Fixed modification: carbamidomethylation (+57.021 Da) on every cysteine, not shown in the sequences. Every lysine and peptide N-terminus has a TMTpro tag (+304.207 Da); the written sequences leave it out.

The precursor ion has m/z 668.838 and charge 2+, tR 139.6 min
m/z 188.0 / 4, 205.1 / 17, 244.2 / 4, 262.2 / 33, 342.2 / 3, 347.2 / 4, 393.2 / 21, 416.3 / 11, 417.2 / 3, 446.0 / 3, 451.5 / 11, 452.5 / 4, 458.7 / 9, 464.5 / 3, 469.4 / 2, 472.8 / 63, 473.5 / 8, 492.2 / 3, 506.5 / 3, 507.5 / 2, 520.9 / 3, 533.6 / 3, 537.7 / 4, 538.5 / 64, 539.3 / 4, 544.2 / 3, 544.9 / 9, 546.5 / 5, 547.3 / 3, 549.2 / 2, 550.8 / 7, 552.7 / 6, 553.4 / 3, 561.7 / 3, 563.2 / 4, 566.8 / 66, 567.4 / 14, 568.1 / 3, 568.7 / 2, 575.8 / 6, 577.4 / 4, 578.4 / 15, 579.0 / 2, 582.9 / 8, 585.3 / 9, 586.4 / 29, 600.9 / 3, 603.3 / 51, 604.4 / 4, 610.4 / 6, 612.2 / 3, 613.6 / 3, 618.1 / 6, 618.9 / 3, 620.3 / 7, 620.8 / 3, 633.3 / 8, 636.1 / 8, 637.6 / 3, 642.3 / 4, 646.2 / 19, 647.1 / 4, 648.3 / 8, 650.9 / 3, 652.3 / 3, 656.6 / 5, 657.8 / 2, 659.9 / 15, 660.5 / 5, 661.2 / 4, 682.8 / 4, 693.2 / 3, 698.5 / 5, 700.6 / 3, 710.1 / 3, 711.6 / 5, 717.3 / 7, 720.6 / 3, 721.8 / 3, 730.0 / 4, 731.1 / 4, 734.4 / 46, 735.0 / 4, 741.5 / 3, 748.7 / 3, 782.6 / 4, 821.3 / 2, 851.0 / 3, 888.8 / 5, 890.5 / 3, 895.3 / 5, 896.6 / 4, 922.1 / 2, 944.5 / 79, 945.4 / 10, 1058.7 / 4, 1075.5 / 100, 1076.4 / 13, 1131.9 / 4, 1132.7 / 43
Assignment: WENPLMGW
Est. probability: 99%
Mods: only the fixed ones
Calculated mass: 1335.6606 Da
Intensity explained: 43%
Precursor neutral mass: 1335.661 Da
Cleavage: one end was not made by the enzyme
Order not shown by the fragments: W1-E2, P4-L5
Ion assignments: y1 at 205.1, y2 at 262.2, y3 at 393.2, y5-H2O at 585.3, y5 at 603.3, y5 M+1 at 604.4, b2 at 620.3, parent-H2O²⁺ at 659.9, b3 at 734.4, b5 at 944.5, b5 M+1 at 945.4, b6 at 1075.5, b6 M+1 at 1076.4, b7 at 1132.7

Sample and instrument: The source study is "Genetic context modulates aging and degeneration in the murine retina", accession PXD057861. Sampled organism(s): Mus musculus. Experimental condition: material: retina; mixed conditions: nine mouse strains at 4, 12 and 18 months, both sexes, plus pooled carrier channel. Digestion was done with trypsin. The fragmentation method was CID, and the measurements were made on Orbitrap Eclipse. Low-resolution MS/MS; allow 0.5 m/z on fragment masses.